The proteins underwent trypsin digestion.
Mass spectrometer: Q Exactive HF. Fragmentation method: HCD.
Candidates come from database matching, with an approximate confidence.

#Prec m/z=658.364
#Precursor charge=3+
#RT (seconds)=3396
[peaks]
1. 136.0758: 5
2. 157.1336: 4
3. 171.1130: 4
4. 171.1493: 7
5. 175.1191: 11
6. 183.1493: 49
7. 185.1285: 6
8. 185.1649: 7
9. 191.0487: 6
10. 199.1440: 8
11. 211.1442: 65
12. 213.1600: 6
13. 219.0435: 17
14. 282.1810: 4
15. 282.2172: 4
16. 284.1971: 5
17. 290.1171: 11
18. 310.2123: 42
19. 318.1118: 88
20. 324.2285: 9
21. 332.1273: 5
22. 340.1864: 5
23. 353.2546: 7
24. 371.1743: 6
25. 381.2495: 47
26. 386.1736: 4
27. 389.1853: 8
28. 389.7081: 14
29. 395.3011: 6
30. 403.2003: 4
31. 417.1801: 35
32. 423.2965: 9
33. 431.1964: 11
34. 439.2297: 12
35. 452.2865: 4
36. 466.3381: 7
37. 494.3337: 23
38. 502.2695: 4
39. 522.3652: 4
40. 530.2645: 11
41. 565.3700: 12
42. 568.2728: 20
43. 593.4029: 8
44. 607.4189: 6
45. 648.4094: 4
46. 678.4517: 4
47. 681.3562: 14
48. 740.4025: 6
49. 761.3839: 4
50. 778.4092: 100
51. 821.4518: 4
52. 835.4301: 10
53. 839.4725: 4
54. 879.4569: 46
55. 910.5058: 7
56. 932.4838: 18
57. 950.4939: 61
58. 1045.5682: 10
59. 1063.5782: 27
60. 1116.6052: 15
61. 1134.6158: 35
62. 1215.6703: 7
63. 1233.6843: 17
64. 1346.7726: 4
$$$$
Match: CDVVLPLVAIATPIEYTR
Estimated probability: 99%
Molecular formula: C90H149N21O26S; Explained intensity: 90%; Backbone bonds with an ion: 15 of 17; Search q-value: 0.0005; Precursor neutral mass: 1972.070 Da; Order not shown by the fragments: C1-D2, Y16-T17
Peak identities:
Imm-Y 136.0758
AI-CO internal 157.1336
VA internal 171.1130
VV-CO internal 171.1493
y1 175.1191
LP-CO internal 183.1493
AI internal 185.1285
VL-CO internal 185.1649
a2 191.0487
VV internal 199.1440
LP internal 211.1442
VL internal 213.1600
b2 219.0435
LVA internal 284.1971
a3 290.1171
VLP internal 310.2123
b3 318.1118
LPL internal 324.2285
PIE internal 340.1864
PLVA internal 381.2495
a4 389.1853
y6(2+) 389.7081
b4 417.1801
VLPL internal 423.2965
y3 439.2297
PLVAI internal 494.3337
a5 502.2695
b5 530.2645
PLVAIA internal 565.3700
y4 568.2728
y5 681.3562
b7 740.4025
y6-NH3 761.3839
y6 778.4092
b8-H2O 821.4518
b8 839.4725
y7 879.4569
b9 910.5058
y8-H2O 932.4838
y8 950.4939
y9-H2O 1045.5682
y9 1063.5782
y10-H2O 1116.6052
y10 1134.6158
y11-H2O 1215.6703
y11 1233.6843
y12 1346.7726